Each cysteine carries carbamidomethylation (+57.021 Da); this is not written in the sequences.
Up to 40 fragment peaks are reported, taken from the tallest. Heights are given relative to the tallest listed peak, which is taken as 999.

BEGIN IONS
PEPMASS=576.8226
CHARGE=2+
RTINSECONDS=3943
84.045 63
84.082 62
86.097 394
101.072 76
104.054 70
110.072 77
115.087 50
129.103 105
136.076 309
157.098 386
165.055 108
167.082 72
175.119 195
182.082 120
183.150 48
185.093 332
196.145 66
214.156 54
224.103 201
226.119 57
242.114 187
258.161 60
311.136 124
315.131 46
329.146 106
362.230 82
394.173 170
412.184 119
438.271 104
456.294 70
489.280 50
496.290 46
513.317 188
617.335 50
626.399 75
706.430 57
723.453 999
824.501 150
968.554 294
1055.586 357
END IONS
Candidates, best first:
1) PSGSTPLGPLAR (high)
Formula: C50H85N15O16; Monoisotopic mass: 1151.6299 Da; Mass error: +0.7 ppm; Intensity explained: 72%; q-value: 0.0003; Source protein: AT-rich interactive domain-containing protein 3B (ARID3B, Q8IVW6); Location: 60-71; Species: Homo sapiens; Residues the ladder does not order: P9-A11
What each peak is: [(86.097, "L/I immonium"), (157.098, "a2"), (167.082, "b2-H2O"), (175.119, "y1"), (185.093, "b2"), (224.103, "b3-H2O"), (242.114, "b3"), (311.136, "b4-H2O"), (329.146, "b4"), (362.230, "y7(2+)"), (412.184, "b5-H2O"), (456.294, "y4"), (496.290, "y5-NH3"), (513.317, "y5"), (626.399, "y6"), (706.430, "y7-NH3"), (723.453, "y7"), (824.501, "y8"), (968.554, "y10"), (1055.586, "y11")]

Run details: Proteolytic enzyme: trypsin. Instrument = Q Exactive HF; fragmentation = HCD.